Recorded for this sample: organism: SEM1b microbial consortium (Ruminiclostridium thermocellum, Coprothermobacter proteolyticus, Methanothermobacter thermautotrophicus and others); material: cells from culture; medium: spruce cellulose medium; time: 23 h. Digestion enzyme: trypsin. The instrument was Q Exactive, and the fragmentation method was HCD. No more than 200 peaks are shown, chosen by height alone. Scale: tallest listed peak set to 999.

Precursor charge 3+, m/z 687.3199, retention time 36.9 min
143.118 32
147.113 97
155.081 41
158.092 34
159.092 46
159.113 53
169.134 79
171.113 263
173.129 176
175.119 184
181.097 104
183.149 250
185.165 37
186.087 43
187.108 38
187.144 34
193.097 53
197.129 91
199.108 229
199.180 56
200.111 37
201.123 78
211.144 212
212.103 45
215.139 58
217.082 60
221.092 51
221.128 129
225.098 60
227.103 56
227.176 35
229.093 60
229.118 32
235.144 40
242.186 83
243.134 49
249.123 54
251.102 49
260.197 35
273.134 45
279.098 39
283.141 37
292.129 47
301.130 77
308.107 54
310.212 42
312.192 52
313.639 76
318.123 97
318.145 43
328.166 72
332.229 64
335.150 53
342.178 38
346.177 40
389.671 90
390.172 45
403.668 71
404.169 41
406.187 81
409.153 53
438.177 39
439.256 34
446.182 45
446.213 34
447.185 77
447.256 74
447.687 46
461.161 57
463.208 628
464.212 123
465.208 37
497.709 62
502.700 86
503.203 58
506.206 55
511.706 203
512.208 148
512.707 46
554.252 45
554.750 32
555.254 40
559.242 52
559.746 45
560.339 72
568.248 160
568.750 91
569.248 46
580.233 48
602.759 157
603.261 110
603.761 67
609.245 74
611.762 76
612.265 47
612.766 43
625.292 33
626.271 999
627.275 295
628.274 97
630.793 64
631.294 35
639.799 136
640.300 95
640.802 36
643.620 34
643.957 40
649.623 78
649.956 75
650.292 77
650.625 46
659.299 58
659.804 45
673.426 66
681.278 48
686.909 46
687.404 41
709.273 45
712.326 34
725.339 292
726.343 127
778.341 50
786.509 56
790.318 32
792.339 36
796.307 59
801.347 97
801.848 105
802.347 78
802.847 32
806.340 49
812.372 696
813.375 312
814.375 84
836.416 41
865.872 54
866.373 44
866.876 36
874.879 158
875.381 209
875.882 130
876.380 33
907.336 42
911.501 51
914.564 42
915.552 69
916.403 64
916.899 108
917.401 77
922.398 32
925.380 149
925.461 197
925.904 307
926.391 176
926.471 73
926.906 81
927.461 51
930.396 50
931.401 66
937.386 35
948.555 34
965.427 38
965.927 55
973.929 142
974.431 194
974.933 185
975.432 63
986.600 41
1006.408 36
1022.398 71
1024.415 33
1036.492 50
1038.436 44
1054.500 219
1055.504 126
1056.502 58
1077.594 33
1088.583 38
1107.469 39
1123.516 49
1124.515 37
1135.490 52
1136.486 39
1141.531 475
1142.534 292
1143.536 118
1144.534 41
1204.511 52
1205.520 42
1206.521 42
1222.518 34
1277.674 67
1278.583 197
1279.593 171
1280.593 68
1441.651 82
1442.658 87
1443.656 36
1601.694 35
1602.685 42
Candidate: LPTFC(cam)YHSELSVYGAC(cam)R, near certain
Molecular formula: C91H134N24O27S2
Mass error: +4.2 ppm
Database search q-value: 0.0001
Precursor neutral mass: 2058.938 Da
Order not fixed by the main ion series: none
Peak identities:
158.092 y1-NH3
159.113 int(SV-CO)
171.113 int(PT-CO)
173.129 int(LS-CO)
175.119 y1
181.097 int(PT-H2O)
183.149 a2
187.108 int(SV)
193.097 int(YG-CO)
199.108 int(PT)
200.111 int(PT) M+1
201.123 int(LS)
211.144 b2
215.139 int(EL-CO)
217.082 int(SE)
221.092 int(YG)
221.128 int(TF-CO)
225.098 int(HS)
243.134 int(EL)
249.123 int(TF)
273.134 int(YH-CO)
292.129 int(YGA)
301.130 int(YH)
308.107 int(FC(cam))
312.192 b3
313.639 y5(2+)
318.123 y2-NH3
328.166 int(PTF-H2O)
335.150 y2
346.177 int(PTF)
406.187 y3
409.153 int(TFC(cam))
446.182 y4-NH3
461.161 int(C(cam)YH)
463.208 y4
464.212 y4 M+1
506.206 int(PTFC(cam))
559.242 b9-H2O(2+)
559.746 b9-H2O(2+) M+1
568.248 b9(2+)
568.750 b9(2+) M+1
569.248 b9(2+) M+2
609.245 y5-NH3
626.271 y5
627.275 y5 M+1
628.274 y5 M+2
630.793 y11-H2O(2+)
631.294 y11-H2O(2+) M+1
639.799 y11(2+)
640.300 y11(2+) M+1
640.802 y11(2+) M+2
649.623 y16(3+)
649.956 y16(3+) M+1
650.292 y16(3+) M+2
650.625 y16(3+) M+3
659.299 b11-H2O(2+)
659.804 b11-H2O(2+) M+1
712.326 y12-H2O(2+)
725.339 y6
726.343 y6 M+1
792.339 y13-H2O(2+)
801.347 y13(2+)
801.848 y13(2+) M+1
802.347 y13(2+) M+2
802.847 y13(2+) M+3
812.372 y7
813.375 y7 M+1
814.375 y7 M+2
865.872 y14-H2O(2+)
866.373 y14-H2O(2+) M+1
866.876 y14-H2O(2+) M+2
874.879 y14(2+)
875.381 y14(2+) M+1
875.882 y14(2+) M+2
876.380 y14(2+) M+3
916.403 y15-H2O(2+)
916.899 y15-NH3(2+)
917.401 y15-NH3(2+) M+1
925.461 y8
926.471 y8 M+1
973.929 y16(2+)
974.431 y16(2+) M+1
974.933 y16(2+) M+2
975.432 y16(2+) M+3
1036.492 y9-H2O
1054.500 y9
1055.504 y9 M+1
1056.502 y9 M+2
1123.516 y10-H2O
1124.515 y10-H2O M+1
1135.490 b9
1136.486 b9 M+1
1141.531 y10
1142.534 y10 M+1
1143.536 y10 M+2
1144.534 y10 M+3
1278.583 y11
1279.593 y11 M+1
1280.593 y11 M+2
1441.651 y12
1442.658 y12 M+1
1443.656 y12 M+2
1601.694 y13
1602.685 y13 M+1